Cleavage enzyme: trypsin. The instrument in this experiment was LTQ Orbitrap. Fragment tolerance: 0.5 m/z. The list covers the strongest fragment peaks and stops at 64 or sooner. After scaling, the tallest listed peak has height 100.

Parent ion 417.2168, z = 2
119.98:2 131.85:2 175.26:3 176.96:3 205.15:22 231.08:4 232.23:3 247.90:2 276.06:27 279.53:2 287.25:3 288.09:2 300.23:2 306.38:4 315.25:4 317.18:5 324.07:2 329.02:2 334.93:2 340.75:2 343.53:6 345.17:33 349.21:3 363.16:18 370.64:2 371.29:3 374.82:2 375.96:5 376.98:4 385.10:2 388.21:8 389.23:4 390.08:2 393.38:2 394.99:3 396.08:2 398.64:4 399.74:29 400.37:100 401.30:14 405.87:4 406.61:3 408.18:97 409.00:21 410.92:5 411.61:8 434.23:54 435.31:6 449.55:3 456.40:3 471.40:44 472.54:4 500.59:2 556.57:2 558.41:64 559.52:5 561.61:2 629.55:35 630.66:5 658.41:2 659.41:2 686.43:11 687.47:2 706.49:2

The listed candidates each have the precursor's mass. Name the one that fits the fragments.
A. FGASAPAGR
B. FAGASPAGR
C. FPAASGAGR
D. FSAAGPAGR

Answer: A

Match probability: 99%
Identified fragments:
175.26: y1
205.15: b2
276.06: b3
345.17: b4-18
363.16: b4
400.37: y4
401.30: y4 isotope
408.18: precursor-18^2+
434.23: b5
435.31: b5 isotope
471.40: y5
472.54: y5 isotope
558.41: y6
559.52: y6 isotope
629.55: y7
630.66: y7 isotope
686.43: y8
687.47: y8 isotope